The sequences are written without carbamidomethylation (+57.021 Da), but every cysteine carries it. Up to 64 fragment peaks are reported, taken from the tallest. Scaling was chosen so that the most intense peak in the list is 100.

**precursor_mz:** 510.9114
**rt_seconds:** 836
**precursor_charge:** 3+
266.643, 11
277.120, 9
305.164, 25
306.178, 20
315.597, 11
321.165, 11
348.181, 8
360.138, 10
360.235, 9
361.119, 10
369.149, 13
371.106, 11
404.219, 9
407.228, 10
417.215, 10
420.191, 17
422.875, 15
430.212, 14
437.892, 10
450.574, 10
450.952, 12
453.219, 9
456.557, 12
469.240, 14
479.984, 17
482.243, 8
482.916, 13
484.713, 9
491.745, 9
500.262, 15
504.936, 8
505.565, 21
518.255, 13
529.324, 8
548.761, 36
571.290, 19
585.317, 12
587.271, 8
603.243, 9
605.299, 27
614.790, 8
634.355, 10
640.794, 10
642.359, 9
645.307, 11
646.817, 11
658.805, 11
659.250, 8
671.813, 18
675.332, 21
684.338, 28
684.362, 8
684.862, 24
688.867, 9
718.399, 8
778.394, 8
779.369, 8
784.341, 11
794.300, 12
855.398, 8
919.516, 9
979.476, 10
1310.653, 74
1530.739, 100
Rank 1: YGTIKEDDDRYR (near certain)
Modifications: none; Calculated mass: 1529.7110 Da; Matched intensity: 35%; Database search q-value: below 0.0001; Measured neutral mass: 1529.712 Da; Residues whose order the peaks leave open: D9-R12
Assigned peaks: 305.164 y4++; 417.215 b4-H2O; 420.191 y6++; 484.713 y7++; 548.761 y8++; 605.299 y9++; 646.817 y10-H2O++; 684.338 y11++; 1310.653 y10; 1530.739 parent

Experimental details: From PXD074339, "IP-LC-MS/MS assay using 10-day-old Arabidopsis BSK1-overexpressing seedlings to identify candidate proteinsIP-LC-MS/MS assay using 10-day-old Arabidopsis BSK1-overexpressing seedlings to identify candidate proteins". The sample under study is from Arabidopsis thaliana. Conditions of this sample: material: seedlings; time: 10 days; extract: anti-GFP immunoprecipitation. Proteins were proteolysed with trypsin. Measured on timsTOF Pro (CID).